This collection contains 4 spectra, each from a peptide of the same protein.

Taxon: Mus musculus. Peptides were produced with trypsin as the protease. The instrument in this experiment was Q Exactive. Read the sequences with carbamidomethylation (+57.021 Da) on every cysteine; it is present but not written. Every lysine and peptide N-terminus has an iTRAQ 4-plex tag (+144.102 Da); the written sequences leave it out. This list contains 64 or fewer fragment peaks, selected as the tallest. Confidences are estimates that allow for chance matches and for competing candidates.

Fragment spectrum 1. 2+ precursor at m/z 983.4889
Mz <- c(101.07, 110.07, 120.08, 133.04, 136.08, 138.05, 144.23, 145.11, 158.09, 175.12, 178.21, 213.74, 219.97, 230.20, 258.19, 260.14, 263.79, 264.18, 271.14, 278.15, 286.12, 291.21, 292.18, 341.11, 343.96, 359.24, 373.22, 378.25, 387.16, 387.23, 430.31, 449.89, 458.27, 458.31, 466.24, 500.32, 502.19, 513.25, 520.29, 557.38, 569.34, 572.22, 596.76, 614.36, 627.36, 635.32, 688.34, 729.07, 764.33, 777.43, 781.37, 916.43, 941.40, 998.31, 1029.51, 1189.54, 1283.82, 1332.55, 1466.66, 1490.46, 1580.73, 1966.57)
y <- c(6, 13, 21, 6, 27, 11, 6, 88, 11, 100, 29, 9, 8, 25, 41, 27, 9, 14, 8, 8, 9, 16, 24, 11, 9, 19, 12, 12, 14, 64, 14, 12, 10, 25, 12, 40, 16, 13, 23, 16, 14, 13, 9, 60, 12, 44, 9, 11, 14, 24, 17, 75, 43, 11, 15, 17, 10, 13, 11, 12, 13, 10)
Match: LELNYCIPMGVQGGDR
Posterior probability: 99%
Competing matches: none
Annotation:
m/z 101.07: immonium Q
m/z 133.04: immonium C(cam)
m/z 136.08: immonium Y
m/z 145.11: tag ion
m/z 158.09: y1-NH3
m/z 175.12: y1
m/z 230.20: a1
m/z 258.19: b1
m/z 286.12: int. PMG
m/z 359.24: a2
m/z 387.16: y4-NH3
m/z 387.23: b2
m/z 500.32: b3
m/z 513.25: int. PMGVQ
m/z 614.36: b4
m/z 688.34: y7
m/z 777.43: b5
m/z 781.37: y14-H2O++
m/z 916.43: y9
m/z 1029.51: y10
m/z 1189.54: y11
m/z 1466.66: y13

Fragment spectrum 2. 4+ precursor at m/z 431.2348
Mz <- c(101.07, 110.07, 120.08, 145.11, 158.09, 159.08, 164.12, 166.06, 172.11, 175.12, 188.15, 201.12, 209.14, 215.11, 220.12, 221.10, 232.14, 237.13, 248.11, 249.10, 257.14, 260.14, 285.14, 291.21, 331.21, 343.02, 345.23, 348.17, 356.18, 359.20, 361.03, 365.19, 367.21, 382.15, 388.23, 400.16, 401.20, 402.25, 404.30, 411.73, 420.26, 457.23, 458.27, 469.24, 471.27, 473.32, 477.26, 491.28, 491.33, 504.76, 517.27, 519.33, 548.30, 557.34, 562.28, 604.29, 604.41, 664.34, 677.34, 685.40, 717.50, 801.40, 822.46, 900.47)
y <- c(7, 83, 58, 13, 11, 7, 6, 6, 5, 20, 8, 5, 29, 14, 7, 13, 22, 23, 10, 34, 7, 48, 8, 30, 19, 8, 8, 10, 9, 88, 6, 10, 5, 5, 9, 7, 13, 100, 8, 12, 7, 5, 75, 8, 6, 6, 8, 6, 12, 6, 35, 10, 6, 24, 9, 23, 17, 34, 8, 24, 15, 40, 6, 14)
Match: DVVVQHVHFDGLGR
Posterior probability: 99%
Competing matches: none
Annotation:
m/z 101.07: immonium Q
m/z 110.07: immonium H
m/z 120.08: immonium F
m/z 145.11: tag ion
m/z 158.09: y1-NH3
m/z 175.12: y1
m/z 209.14: int. HV-CO
m/z 215.11: y2-NH3
m/z 232.14: y2
m/z 237.13: int. HV
m/z 257.14: int. HF-CO
m/z 260.14: b1
m/z 285.14: int. HF
m/z 331.21: a2
m/z 345.23: y3
m/z 359.20: b2
m/z 365.19: int. VQH
m/z 400.16: int. HFD
m/z 401.20: y7++
m/z 402.25: y4
m/z 411.73: b6++
m/z 458.27: b3
m/z 517.27: y5
m/z 557.34: b4
m/z 664.34: y6
m/z 685.40: b5
m/z 801.40: y7
m/z 822.46: b6
m/z 900.47: y8

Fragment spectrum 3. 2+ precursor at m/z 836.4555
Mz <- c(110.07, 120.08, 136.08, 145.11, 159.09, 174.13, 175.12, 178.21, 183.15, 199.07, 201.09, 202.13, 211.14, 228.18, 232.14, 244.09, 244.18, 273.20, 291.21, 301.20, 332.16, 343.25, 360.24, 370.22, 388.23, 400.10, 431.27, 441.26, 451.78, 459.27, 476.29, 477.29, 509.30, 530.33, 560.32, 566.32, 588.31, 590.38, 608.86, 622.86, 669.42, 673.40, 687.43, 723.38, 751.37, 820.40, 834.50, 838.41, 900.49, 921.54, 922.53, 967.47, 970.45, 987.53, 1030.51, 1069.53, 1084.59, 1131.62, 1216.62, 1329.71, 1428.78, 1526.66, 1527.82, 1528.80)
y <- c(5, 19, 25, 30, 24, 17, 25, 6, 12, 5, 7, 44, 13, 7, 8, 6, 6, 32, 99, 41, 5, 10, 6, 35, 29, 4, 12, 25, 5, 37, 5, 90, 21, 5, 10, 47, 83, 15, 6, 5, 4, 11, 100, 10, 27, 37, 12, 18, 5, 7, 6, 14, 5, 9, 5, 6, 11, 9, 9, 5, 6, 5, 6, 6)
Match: GVSAEYSFPLWK
Posterior probability: 99%
Competing matches: none
Annotation:
m/z 120.08: immonium F
m/z 136.08: immonium Y
m/z 145.11: tag ion
m/z 159.09: immonium W
m/z 174.13: a1
m/z 183.15: int. PL-CO
m/z 201.09: int. AE
m/z 202.13: b1
m/z 211.14: int. PL
m/z 273.20: a2
m/z 291.21: y1
m/z 301.20: b2
m/z 332.16: int. SFP
m/z 360.24: a3
m/z 370.22: b3-H2O
m/z 388.23: b3
m/z 431.27: a4
m/z 441.26: b4-H2O
m/z 459.27: b4
m/z 477.29: y2
m/z 560.32: a5
m/z 588.31: b5
m/z 590.38: y3
m/z 669.42: y4-H2O
m/z 687.43: y4
m/z 723.38: a6
m/z 751.37: b6
m/z 820.40: b7-H2O
m/z 834.50: y5
m/z 838.41: b7
m/z 921.54: y6
m/z 967.47: b8-H2O
m/z 1084.59: y7

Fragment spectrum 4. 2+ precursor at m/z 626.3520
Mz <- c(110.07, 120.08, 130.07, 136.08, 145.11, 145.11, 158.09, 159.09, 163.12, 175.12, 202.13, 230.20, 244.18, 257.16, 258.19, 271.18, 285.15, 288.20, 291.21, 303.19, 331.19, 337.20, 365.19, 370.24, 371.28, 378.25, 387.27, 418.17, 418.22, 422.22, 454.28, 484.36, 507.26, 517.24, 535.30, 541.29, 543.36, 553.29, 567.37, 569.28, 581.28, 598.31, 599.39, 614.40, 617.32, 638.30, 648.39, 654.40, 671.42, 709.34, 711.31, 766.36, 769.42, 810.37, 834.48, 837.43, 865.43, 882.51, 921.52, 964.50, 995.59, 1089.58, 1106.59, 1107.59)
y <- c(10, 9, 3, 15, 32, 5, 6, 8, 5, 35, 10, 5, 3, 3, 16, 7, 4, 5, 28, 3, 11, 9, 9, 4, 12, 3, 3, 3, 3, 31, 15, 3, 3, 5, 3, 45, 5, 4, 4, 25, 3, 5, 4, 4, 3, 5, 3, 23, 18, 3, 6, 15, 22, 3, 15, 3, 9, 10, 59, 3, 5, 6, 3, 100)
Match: WSYGAGVVLR
Posterior probability: 99%
Competing matches: none
Annotation:
m/z 136.08: immonium Y
m/z 145.11: tag ion
m/z 158.09: y1-NH3
m/z 159.09: immonium W
m/z 175.12: y1
m/z 271.18: y2-NH3
m/z 285.15: int. GAGV
m/z 288.20: y2
m/z 303.19: a1
m/z 331.19: b1
m/z 370.24: y3-NH3
m/z 387.27: y3
m/z 418.22: b2
m/z 543.36: y5
m/z 553.29: a3
m/z 581.28: b3
m/z 614.40: y6
m/z 638.30: b4
m/z 654.40: y7-NH3
m/z 671.42: y7
m/z 709.34: b5
m/z 766.36: b6
m/z 834.48: y8
m/z 837.43: a7
m/z 865.43: b7
m/z 921.52: y9
m/z 964.50: b8

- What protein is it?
  Sorting and assembly machinery component 50 homolog (Samm50, Q8BGH2).

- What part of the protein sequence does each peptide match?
  DVVVQHVHFDGLGR (44-57), GVSAEYSFPLWK (210-221), WSYGAGVVLR (424-433), LELNYCIPMGVQGGDR (440-455).

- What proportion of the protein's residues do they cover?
  Coverage = 52/469 residues = 11%.